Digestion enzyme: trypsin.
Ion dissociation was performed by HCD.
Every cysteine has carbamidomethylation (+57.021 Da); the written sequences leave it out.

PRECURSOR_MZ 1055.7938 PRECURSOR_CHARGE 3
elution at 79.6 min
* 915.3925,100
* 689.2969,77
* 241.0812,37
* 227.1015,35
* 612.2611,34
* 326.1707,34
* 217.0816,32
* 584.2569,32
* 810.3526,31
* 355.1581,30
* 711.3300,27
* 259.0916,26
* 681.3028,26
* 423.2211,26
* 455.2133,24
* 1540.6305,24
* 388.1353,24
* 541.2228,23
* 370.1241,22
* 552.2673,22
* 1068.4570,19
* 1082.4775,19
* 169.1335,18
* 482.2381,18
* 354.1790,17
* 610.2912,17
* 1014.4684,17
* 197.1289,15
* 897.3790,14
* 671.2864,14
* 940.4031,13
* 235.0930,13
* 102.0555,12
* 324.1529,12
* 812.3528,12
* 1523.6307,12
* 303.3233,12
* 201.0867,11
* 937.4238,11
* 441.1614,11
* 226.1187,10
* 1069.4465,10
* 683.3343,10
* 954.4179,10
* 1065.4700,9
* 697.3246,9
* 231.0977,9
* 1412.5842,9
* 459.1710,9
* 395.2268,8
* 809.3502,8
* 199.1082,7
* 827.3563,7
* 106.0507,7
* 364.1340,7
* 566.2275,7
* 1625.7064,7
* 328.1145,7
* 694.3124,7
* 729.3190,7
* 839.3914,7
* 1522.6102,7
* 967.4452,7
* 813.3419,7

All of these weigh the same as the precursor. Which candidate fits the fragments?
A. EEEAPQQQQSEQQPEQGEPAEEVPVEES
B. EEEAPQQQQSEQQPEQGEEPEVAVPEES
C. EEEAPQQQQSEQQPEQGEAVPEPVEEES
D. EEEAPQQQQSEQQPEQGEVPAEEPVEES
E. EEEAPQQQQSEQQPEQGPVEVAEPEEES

EEEAPQQQQSEQQPEQGEAVPEPVEEES, listed as C. The b and y ion matches total 12 for A, 12 for B, 15 for C, 13 for D and 12 for E.

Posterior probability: 0.99
Ions assigned:
- 106.0507: y_1
- 235.0930: y_2
- 364.1340: y_3
- 689.2969: y_6
- 915.3925: y_8
- 1014.4684: y_9
- 1625.7064: y_15
- 259.0916: b_2
- 388.1353: b_3
- 459.1710: b_4
- 812.3528: b_7
- 940.4031: b_8
- 1068.4570: b_9
- 1412.5842: b_12
- 1540.6305: b_13
- 217.0816: y_2-H2O
- 671.2864: y_6-H2O
- 897.3790: y_8-H2O
- 241.0812: b_2-H2O
- 370.1241: b_3-H2O
- 441.1614: b_4-H2O
- 1522.6102: b_13-H2O
- 1523.6307: b_13-NH3
- 102.0555: a_1
- 231.0977: a_2
- 169.1335: internal-VP-CO
- 197.1289: internal-VP
- 199.1082: internal-PE-CO
- 201.0867: internal-EA
- 226.1187: internal-PQ
- 227.1015: internal-PE
- 324.1529: internal-PEP
- 326.1707: internal-VPE
- 354.1790: internal-PQQ
- 355.1581: internal-QPE
- 423.2211: internal-VPEP
- 455.2133: internal-EPVE
- 482.2381: internal-PQQQ
- 541.2228: internal-PEQGE
- 552.2673: internal-PEPVE
- 584.2569: internal-PVEEE
- 610.2912: internal-PQQQQ
- 612.2611: internal-PEQGEA
- 681.3028: internal-PEPVEE
- 697.3246: internal-PQQQQS